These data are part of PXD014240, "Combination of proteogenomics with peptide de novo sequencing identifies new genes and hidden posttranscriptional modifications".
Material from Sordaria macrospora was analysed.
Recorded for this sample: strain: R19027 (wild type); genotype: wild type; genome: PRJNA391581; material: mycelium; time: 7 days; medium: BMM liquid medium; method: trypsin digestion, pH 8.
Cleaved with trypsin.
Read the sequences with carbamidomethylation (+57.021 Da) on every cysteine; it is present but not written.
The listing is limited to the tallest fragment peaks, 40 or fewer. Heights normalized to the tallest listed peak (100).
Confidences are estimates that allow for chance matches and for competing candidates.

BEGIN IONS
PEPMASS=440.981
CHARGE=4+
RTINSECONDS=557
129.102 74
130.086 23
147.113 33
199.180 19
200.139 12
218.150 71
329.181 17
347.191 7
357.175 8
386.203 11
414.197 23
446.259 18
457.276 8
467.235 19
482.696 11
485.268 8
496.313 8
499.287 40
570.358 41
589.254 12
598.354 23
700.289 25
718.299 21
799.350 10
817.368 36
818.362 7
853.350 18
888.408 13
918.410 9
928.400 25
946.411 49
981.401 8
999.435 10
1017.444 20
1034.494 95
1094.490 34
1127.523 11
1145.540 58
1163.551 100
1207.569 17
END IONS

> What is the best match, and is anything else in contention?
  LKEAGVETSREDVEAK (99%)

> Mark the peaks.
y1-H2O = 129.10 | y1-NH3 = 130.09 | y1 = 147.11 | y2-H2O = 200.14 | y2 = 218.15 | y3-H2O = 329.18 | y3 = 347.19 | int(EAGV) = 357.18 | int(KEAG) = 386.20 | y4 = 446.26 | y8^2 = 467.24 | b5 = 499.29 | a6 = 570.36 | b6 = 598.35 | y10-H2O = 1145.54 | y10 = 1163.55